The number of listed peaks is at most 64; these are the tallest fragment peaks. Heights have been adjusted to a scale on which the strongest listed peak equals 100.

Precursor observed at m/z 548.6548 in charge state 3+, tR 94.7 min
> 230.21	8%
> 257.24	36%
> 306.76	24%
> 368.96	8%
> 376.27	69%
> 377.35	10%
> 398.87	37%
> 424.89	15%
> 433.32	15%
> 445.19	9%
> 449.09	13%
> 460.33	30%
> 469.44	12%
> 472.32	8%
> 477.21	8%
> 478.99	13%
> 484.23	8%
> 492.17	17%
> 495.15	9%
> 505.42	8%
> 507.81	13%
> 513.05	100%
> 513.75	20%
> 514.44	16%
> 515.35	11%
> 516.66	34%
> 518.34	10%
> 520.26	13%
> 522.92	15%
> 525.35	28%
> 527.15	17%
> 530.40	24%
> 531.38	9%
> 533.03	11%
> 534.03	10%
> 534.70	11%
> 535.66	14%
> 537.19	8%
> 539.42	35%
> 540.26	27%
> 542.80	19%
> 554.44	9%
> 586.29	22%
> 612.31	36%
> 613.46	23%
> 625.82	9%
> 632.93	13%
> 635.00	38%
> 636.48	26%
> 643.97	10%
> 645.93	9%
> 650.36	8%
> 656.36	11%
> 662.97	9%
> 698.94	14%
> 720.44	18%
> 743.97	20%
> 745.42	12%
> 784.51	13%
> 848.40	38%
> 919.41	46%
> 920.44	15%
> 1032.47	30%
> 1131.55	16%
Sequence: [+229.1629]-DGLAFN[+0.9840]AIVHK[+229.1629]
Probability: 98%
Modifications: a TMT 6/10/11-plex tag on the N-terminus, deamidation on N6 and a TMT 6/10/11-plex tag on K11
Chemical formula: C70[13C]8H124N16[15N]2O20
Error: -1.4 ppm
Share of listed intensity explained: 44%
Protein: Spectrin beta chain (Sptbn2, Q68FG2)
Protein positions: 207-217
Neutral mass: 1642.943 Da
Stretches of unproven order: G2-A4, F5-N6
Annotation:
* 376.27 = y1
* 919.41 = b7
* 848.40 = b6
* 635.00 = b10++
* 398.87 = y5++
* 257.24 = y2++
* 612.31 = y3
* 516.66 = b8++
* 460.33 = b7++
* 1032.47 = b8
* 306.76 = y3++
* 586.29 = b4
* 542.80 = parent-H2O+++
* 1131.55 = b9
* 424.89 = b6++
* 920.44 = b7 13C
* 507.81 = b8-H2O++
* 377.35 = y1 13C
* 625.82 = b10-H2O++
* 650.36 = y10++

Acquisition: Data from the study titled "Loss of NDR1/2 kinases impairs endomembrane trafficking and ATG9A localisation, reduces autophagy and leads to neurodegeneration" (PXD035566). The sample originates from Mus musculus. Recorded for this sample: strain: C57BL/6J background; material: hippocampus; time: postnatal day 20; extract: total proteome (phospho-enrichment flow-through), high-pH reversed-phase fraction; tmt mix: 5 control and 5 Ndr1/2 double knockout hippocampi; fraction: high-pH fraction 4. Digestion was done with trypsin. Peptides were fragmented with CID and the spectra were recorded on Orbitrap Eclipse. Expect fragment mass errors of up to 0.5 m/z.